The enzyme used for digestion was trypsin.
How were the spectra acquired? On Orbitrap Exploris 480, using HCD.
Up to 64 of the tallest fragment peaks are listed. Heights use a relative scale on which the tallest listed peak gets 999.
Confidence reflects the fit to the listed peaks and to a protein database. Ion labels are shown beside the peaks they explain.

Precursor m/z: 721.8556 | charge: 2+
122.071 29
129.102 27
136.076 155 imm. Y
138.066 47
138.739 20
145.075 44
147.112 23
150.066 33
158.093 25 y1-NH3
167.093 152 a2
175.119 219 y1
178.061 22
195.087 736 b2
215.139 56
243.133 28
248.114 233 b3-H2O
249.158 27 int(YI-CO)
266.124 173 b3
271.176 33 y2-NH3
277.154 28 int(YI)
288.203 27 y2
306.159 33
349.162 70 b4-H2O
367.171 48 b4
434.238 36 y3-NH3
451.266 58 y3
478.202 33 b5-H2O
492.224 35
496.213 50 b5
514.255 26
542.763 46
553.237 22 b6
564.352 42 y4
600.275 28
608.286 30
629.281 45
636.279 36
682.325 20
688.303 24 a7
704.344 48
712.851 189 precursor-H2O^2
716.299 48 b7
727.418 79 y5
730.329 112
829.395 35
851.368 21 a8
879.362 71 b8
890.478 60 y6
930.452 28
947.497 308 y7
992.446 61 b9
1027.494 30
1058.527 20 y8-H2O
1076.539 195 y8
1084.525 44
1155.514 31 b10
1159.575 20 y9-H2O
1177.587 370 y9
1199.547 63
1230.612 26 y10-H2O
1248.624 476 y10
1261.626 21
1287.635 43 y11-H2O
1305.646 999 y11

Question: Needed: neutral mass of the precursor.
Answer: 1441.697 Da, where the mass equals 2 times (m/z − 1.00728).

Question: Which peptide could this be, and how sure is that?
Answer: HGATEGYYIYLR
Certainty: very high, 99%

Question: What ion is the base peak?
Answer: m/z 1305.646 is assigned as y11, that is, the last 11 residues (GATEGYYIYLR), charge 1+.

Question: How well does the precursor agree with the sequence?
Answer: m/z calculated: 721.8568. Resulting error: -1.6 ppm.